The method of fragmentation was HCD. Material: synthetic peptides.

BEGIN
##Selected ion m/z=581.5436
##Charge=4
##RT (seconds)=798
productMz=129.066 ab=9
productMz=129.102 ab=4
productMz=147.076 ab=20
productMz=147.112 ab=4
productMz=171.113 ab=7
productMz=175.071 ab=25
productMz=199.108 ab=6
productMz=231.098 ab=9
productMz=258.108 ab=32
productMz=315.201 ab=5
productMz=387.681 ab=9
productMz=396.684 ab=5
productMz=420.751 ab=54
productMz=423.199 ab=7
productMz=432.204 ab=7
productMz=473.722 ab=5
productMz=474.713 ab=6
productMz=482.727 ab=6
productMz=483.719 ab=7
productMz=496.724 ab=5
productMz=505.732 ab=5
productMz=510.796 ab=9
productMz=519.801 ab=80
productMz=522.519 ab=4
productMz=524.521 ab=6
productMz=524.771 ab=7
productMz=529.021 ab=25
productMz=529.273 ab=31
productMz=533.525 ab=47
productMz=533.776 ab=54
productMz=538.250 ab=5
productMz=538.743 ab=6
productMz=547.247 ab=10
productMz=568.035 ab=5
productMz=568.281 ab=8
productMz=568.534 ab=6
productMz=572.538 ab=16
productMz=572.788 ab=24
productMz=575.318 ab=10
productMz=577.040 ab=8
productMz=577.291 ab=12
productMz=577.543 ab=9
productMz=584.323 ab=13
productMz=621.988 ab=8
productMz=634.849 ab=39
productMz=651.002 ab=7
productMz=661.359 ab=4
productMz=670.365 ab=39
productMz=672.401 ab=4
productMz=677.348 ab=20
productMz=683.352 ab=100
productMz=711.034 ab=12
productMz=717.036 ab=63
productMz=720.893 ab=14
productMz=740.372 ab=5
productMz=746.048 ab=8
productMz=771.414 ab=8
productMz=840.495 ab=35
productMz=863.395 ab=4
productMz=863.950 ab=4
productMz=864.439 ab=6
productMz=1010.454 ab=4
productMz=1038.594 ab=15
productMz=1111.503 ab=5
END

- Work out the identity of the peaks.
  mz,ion
147.112,y1 +K
315.201,y3 +PA
672.401,y6 +QKT
840.495,y8 +PA
420.751,y8^2
1038.594,y10 +PT
519.801,y10^2
584.323,y11^2 +E
634.849,y12^2 +T
670.365,y13^2 +A
720.893,y14^2 +T
771.414,y15^2 +T
863.950,y17^2 +GQ
621.988,y18^3 +H
651.002,y19^3 +S
683.352,y20^3 +P
717.036,y21^3 +T
746.048,y22^3 +S
175.071,b2 +SS
129.102,y1-18
510.796,y10-18^2
575.318,y11-18^2
661.359,y13-18^2
258.108,b3-18
483.719,b10-18^2
147.076,a2
577.040,precursor-18^4
577.291,precursor-17^4
171.113,int. TP-28
199.108,int. TP
231.098,int. TE
423.199,int. TPSH
577.543,precursor-17^4+i

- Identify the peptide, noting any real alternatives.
  * SSTPSHGQTTATEPTPAQKTPAK | secure

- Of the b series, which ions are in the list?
  b2.

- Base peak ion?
  It is y20^3 at m/z 683.352: the last 20 residues (PSHGQTTATEPTPAQKTPAK), charge 3+.

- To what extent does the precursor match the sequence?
  From the calculated m/z, 581.5436, an error of +0.1 ppm follows.